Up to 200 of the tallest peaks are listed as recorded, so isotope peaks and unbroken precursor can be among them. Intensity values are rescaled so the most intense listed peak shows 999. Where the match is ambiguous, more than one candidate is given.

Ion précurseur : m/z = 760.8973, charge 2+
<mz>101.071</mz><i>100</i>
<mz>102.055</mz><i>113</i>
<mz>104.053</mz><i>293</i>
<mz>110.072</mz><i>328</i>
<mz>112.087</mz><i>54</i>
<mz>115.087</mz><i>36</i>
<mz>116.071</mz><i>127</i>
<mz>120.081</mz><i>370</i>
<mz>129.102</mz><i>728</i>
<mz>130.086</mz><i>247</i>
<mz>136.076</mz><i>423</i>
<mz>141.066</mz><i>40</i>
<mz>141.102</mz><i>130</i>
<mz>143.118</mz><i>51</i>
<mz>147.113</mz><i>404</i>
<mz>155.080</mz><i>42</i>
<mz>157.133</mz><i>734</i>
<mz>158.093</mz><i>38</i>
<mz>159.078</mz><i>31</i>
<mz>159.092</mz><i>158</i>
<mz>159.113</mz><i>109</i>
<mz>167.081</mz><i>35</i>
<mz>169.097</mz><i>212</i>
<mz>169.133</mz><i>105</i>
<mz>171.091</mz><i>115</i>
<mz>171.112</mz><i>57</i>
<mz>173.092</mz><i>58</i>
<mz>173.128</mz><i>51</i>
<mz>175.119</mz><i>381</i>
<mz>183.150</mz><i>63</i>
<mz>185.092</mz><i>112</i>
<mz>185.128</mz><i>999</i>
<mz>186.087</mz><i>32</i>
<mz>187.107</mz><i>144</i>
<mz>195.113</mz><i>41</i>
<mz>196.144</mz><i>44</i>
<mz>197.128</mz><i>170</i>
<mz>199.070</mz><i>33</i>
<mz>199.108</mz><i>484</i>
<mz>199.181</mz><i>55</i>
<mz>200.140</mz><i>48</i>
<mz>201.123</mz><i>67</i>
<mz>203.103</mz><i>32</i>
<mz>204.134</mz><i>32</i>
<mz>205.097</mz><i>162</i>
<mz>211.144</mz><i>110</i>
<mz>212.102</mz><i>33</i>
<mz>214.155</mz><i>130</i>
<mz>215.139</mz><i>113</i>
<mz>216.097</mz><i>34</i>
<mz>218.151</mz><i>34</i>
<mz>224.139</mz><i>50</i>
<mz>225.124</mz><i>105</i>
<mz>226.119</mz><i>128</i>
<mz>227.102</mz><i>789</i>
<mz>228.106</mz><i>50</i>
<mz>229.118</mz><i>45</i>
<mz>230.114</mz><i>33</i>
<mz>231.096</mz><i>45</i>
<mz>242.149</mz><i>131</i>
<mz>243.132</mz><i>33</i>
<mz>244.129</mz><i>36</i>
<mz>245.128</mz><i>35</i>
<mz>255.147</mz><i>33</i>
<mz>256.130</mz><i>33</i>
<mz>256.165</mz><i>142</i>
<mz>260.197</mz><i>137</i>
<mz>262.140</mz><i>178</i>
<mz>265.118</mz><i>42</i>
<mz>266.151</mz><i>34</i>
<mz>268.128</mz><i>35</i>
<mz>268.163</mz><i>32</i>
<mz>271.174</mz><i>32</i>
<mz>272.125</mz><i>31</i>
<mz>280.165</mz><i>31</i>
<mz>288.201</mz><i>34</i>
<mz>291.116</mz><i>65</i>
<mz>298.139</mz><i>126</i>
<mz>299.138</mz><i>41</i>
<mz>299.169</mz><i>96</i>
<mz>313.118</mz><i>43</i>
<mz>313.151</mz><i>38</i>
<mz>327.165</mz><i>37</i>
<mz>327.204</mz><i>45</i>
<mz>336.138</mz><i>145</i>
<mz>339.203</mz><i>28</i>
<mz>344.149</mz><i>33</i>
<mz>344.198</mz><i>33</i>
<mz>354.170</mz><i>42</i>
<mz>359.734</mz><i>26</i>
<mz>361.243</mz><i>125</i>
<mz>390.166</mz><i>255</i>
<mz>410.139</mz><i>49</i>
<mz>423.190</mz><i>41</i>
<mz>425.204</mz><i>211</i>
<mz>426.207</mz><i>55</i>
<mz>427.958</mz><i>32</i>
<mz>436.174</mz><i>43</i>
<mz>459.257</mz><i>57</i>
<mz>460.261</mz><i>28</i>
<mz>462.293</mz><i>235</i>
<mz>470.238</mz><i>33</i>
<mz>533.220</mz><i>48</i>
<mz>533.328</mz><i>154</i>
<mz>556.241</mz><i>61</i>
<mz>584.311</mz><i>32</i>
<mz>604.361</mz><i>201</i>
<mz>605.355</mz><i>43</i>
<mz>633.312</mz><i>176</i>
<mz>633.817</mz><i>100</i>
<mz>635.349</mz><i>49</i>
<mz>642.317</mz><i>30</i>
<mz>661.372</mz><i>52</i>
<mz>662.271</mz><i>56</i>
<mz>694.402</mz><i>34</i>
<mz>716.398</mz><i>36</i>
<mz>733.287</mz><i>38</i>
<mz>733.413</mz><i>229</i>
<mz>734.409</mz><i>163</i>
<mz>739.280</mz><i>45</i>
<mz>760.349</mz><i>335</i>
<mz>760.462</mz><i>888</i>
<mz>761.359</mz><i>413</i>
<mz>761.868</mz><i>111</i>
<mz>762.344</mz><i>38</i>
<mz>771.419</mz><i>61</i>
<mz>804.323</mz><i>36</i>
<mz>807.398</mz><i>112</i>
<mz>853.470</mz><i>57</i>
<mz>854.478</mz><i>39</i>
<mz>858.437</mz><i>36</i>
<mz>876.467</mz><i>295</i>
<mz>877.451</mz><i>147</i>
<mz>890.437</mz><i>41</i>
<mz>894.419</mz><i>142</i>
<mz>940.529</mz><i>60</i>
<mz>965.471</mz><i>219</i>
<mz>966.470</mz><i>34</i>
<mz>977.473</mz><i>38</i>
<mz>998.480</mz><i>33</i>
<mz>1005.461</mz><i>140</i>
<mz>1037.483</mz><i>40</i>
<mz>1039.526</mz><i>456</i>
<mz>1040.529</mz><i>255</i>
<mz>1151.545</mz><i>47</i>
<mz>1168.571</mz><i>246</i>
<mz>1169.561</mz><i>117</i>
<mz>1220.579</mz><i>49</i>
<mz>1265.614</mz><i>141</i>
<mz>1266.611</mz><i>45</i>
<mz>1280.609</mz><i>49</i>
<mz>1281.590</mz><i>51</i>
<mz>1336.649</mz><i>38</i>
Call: ALAPEYE[+14.0157]EAATTLK
Estimated confidence: high
Other contenders: none close
Mods: methylation on E7 | Formula: C68H109N15O24 | Theoretical neutral mass: 1519.7770 Da | Mass error: +2.0 ppm | Share of listed intensity explained: 38% | Bond coverage: 12 of 13 | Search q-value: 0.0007 | Protein match: Protein disulfide-isomerase (NCU09223, Q7S399) | Position in protein: 55-68 | Species: Neurospora crassa | Precursor neutral mass: 1519.780 Da | Order taken from the database: A1-L2
Assigned peaks: 102.055 is imm(E), 129.102 is y1-H2O, 130.086 is y1-NH3, 136.076 is imm(Y), 147.113 is y1, 157.133 is a2, 185.128 is b2, 226.119 is internal AAT-H2O, 244.129 is internal AAT, 256.165 is b3, 260.197 is y2, 272.125 is internal EAA, 298.139 is internal APE, 361.243 is y3, 390.166 is internal PEY, 436.174 is internal EYE[+14.0157], 462.293 is y4, 533.220 is internal PEYE[+14.0157], 533.328 is y5, 604.361 is y6, 633.312 is y11 2+, 633.817 is y11 2+ isotope, 733.413 is y7, 876.467 is y8, 1039.526 is y9, 1040.529 is y9 isotope, 1151.545 is y10-NH3, 1168.571 is y10, 1265.614 is y11, 1266.611 is y11 isotope, 1336.649 is y12

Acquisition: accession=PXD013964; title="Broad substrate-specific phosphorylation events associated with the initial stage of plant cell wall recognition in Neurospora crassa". The sample was obtained from Neurospora crassa. Recorded for this sample: strain: FGSC 2489; genotype: wild type; medium: Vogel's salts, pre-grown on 2% sucrose; treatment: glucomannodextrins; dose: 2 mM; time: 2 minute. Protease: trypsin. The measurements were made on Q Exactive.